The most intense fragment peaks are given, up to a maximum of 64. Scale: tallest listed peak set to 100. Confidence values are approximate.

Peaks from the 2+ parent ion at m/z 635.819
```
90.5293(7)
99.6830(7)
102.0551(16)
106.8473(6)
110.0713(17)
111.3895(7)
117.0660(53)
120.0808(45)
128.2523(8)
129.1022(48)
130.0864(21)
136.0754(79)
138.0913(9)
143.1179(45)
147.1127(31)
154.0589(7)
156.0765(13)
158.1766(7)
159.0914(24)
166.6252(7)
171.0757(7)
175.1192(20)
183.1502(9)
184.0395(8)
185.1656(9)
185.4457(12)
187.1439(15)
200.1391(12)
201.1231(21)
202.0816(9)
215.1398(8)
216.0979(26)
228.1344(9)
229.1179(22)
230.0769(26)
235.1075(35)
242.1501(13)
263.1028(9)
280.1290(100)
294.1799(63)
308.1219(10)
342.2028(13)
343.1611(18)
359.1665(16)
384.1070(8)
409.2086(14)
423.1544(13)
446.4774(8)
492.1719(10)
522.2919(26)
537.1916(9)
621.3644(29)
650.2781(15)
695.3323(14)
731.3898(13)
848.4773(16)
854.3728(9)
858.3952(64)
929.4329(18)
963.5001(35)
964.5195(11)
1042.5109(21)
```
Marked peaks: y1 (147.11) | y2 (294.18) | y3 (409.21) | y4 (522.29) | y5 (621.36) | y7 (848.48) | y8 (963.50) | b2 (308.12) | b3 (423.15) | b4 (537.19) | b5 (650.28) | y1-H2O (129.10) | y1-NH3 (130.09) | a1 (117.07) | a2 (280.13) | int. NI-CO (200.14) | int. ID-CO (201.12) | int. DN-CO (202.08) | int. NI (228.13) | int. ID (229.12) | int. DN (230.08) | int. DF-CO (235.11) | int. DF (263.10) | int. DNI (343.16) | imm(F) (120.08) | imm(Y) (136.08)
Suggested sequence: (+57.02)-SYDNIVIDFK
Confidence in the match: 70%
Also possible: something unlisted [30%]
Neutral mass: 1269.623 Da

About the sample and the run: Sample species: Flavobacterium johnsoniae. Sample details: strain: CJ1827 (streptomycin-resistant derivative of ATCC 17061); material: cell lysate; medium: Casitone Yeast Extract (CYE); extract: anti-GFP co-immunoprecipitation after DSSO cross-linking. Peptides were generated by digestion with trypsin. Instrument = Q Exactive Plus. These are deconvoluted peaks, so an ion of higher charge, the precursor included, can appear at its 1+ m/z.